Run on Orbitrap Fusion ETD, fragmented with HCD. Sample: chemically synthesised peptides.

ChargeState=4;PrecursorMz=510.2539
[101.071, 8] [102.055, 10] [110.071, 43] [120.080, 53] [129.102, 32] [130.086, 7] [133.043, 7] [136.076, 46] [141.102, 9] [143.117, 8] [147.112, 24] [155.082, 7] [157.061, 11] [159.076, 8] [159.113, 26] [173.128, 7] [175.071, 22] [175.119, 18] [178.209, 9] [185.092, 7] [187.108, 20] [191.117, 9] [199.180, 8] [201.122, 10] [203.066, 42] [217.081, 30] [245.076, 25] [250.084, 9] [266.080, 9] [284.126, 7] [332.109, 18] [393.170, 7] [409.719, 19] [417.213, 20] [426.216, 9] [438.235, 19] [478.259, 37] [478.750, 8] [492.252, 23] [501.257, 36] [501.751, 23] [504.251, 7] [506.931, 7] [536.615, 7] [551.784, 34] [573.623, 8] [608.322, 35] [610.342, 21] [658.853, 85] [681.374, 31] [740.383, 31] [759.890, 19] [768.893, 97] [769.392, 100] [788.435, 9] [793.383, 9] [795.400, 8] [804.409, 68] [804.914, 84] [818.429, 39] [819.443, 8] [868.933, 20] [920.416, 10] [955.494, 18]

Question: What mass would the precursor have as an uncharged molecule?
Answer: Evaluating 4 × (m/z − 1.00728) gives 2036.986 Da.

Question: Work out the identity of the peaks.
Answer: y1 = 175.119 | y3 = 426.216 | y5 = 610.342 | y6 = 681.374 | y7 = 818.429 | y7++ = 409.719 | y8 = 955.494 | y8++ = 478.259 | y9++ = 551.784 | y10++ = 608.322 | y11++ = 658.853 | y12++ = 740.383 | y13++ = 768.893 | y14++ = 804.409 | y14+++ = 536.615 | y15++ = 868.933 | b2 = 187.108 | y13-H2O++ = 759.890 | y14-H2O++ = 795.400 | b3-H2O = 284.126 | a2 = 159.113 | internal SD-CO = 175.071 | internal SD = 203.066 | internal DE-CO = 217.081 | internal DE = 245.076 | internal SDE = 332.109 | internal AGYT = 393.170 | imm. E = 102.055 | imm. H = 110.071 | imm. F = 120.080 | imm. Y = 136.076 | y13++ M+1 = 769.392 | y14++ M+1 = 804.914 | y7 M+1 = 819.443

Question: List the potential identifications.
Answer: VSDEAGYTIFHHAALHNR
How sure: 99%

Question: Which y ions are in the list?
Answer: y1, y3, y5, y6, y7, y8, y9, y10, y11, y12, y13, y14 and y15.

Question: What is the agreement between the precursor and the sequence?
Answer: The mass error is +2.4 ppm, as the calculated m/z is 510.2527.